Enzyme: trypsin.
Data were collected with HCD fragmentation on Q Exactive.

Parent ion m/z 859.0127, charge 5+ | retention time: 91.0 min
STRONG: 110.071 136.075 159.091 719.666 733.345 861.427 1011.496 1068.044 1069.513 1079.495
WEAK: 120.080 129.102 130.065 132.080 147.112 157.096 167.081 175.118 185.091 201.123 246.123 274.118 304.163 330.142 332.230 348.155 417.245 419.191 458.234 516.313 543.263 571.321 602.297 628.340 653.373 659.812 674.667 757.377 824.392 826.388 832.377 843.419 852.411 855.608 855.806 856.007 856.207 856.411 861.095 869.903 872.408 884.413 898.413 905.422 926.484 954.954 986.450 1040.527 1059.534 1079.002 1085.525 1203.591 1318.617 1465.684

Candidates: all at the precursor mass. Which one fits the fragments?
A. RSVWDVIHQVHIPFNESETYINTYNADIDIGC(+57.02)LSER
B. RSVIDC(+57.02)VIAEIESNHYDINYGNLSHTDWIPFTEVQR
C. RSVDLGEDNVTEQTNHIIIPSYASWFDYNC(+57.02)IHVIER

Answer: C
Matched b and y ions by option: 2 for A, 2 for B and 32 for C.

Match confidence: 99%
Identified fragments: 110.071: imm. H | 120.080: imm. F | 136.075: imm. Y | 157.096: int(PS-CO) | 159.091: imm. W | 167.081: int(PS-H2O) | 175.118: y1 | 185.091: int(PS) | 201.123: int(VT) | 246.123: int(SW-CO) | 274.118: int(SW) | 304.163: y2 | 330.142: int(PSY-H2O) | 348.155: int(PSY) | 417.245: y3 | 419.191: int(PSYA) | 458.234: b4 | 516.313: y4 | 543.263: b10++ | 571.321: b5 | 602.297: y9++ | 628.340: b6 | 653.373: y5 | 659.812: y10++ | 674.667: b18+++ | 719.666: y17+++ | 733.345: y11++ | 757.377: b7 | 826.388: y12++ | 855.608: p-NH3^5 | 855.806: p-NH3^5 M+1 | 856.007: p-NH3^5 M+2 | 856.207: p-NH3^5 M+3 | 869.903: y13++ | 872.408: b8 | 898.413: b16++ | 905.422: y14++ | 926.484: y7 | 954.954: b17++ | 986.450: b9 | 1011.496: b18++ | 1040.527: y8 | 1059.534: b19-NH3++ | 1068.044: b19++ | 1069.513: y26+++ | 1079.002: y17++ | 1079.495: y17++ M+1 | 1085.525: b10 | 1203.591: y9 | 1318.617: y10 | 1465.684: y11